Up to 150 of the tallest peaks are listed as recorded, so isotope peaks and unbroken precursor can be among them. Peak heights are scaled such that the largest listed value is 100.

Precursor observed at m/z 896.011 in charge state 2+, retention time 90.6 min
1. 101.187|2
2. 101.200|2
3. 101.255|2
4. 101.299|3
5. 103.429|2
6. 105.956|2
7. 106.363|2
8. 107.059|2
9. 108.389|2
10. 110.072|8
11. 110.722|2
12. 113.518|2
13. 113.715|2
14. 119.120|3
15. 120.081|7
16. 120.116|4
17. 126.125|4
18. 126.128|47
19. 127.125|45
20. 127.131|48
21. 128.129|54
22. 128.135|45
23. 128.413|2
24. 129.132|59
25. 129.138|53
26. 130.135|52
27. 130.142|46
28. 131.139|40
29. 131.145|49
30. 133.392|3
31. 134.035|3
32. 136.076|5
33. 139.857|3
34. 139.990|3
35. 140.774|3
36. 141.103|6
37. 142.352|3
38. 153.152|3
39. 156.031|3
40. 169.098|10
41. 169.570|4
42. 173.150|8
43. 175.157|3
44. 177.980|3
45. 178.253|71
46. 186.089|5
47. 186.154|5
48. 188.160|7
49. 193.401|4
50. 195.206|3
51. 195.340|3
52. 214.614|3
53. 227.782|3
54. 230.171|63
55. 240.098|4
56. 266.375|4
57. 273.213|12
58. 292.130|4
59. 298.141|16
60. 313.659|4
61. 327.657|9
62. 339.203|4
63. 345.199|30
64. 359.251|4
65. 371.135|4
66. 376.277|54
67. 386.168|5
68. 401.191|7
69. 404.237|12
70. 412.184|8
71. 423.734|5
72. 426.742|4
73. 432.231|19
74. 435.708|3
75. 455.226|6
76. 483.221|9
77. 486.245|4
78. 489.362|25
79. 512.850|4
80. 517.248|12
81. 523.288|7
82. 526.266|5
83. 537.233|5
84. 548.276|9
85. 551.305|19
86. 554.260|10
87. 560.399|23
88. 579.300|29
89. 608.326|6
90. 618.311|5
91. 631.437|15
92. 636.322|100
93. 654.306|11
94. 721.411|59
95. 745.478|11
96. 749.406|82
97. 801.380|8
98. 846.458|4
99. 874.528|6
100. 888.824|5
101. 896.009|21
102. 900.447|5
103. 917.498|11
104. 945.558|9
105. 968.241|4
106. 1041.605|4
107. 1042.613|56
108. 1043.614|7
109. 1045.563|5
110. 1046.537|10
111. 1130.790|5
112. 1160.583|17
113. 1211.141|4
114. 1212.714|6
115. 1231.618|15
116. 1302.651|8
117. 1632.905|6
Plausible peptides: {"[TMT6plex]-DSFGLPAENAAIK[TMT6plex]": "confident"}
Calculated mass: 1789.9980 Da
Protein: Leucine--tRNA ligase (leuS, B8FUR3)
Position in protein: 80-92
Precursor neutral mass: 1790.007 Da
Residues the ladder does not order: none
Ions assigned:
376.277: y1 +K[TMT6plex]
489.362: y2 +I
560.399: y3 +A
631.437: y4 +A
745.478: y5 +N
874.528: y6 +E
945.558: y7 +A
1042.613: y8 +P
1212.714: y10 +GL
345.199: b1 +[TMT6plex]-D
432.231: b2 +S
579.300: b3 +F
636.322: b4 +G
749.406: b5 +L
846.458: b6 +P
917.498: b7 +A
1046.537: b8 +E
1160.583: b9 +N
1231.618: b10 +A
1302.651: b11 +A
359.251: y1-NH3
618.311: b4-H2O
404.237: a2
551.305: a3
608.326: a4
721.411: a5
896.009: parent²⁺
141.103: internal PA-CO
169.098: internal PA
186.089: internal NA
292.130: internal SFG
298.141: internal PAE
339.203: internal GLPA
386.168: internal AENA
412.184: internal PAEN
483.221: internal PAENA
554.260: internal PAENAA
120.081: imm F
230.171: tag ion
126.125: reporter
126.128: reporter
127.125: reporter
127.131: reporter
128.129: reporter
128.135: reporter
129.132: reporter
129.138: reporter
130.135: reporter
130.142: reporter
131.139: reporter
131.145: reporter
1043.614: y8 M+1

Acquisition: Sample from Desulfitobacterium hafniense DCB-2. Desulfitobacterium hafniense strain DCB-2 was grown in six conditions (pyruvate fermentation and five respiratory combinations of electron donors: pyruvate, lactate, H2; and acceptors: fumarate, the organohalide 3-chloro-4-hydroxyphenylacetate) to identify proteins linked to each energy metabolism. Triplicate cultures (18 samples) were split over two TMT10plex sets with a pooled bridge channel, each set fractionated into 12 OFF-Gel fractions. Recorded for this sample: strain: DCB-2; material: cells; extract: OFF-Gel peptide fraction; fraction: 01. The proteins were cleaved with trypsin. Instrument: Orbitrap Fusion Lumos, HCD.